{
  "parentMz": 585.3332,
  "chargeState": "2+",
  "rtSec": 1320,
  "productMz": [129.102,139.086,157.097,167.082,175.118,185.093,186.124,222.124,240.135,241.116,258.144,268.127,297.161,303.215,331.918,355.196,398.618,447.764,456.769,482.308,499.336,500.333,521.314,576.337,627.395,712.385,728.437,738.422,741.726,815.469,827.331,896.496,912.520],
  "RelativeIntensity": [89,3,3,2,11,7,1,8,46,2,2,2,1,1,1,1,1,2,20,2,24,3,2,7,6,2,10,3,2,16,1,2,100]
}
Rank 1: EKPSTQPVKR (99%)
Mods: none | Mass error: -3.9 ppm | Bond coverage: 7 of 9 | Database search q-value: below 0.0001 | Protein: Dystrophin (Dmd, P11530) | Location: 2384-2393 | Stretches of unproven order: E1-K2, P7-V8
Peak assignments: y1 (175.118), y2 (303.215), y4 (499.336), y5 (627.395), y6 (728.437), y7 (815.469), y8 (912.520), y8^2 (456.769), b2 (258.144), b3 (355.196), y4-NH3 (482.308), y8-H2O^2 (447.764), b2-H2O (240.135), b2-NH3 (241.116), parent-H2O^2 (576.337), int(PS-CO) (157.097), int(PS-H2O) (167.082), int(PS) (185.093)

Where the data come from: The material is from Rattus norvegicus. Digest: trypsin. Instrument | Q Exactive.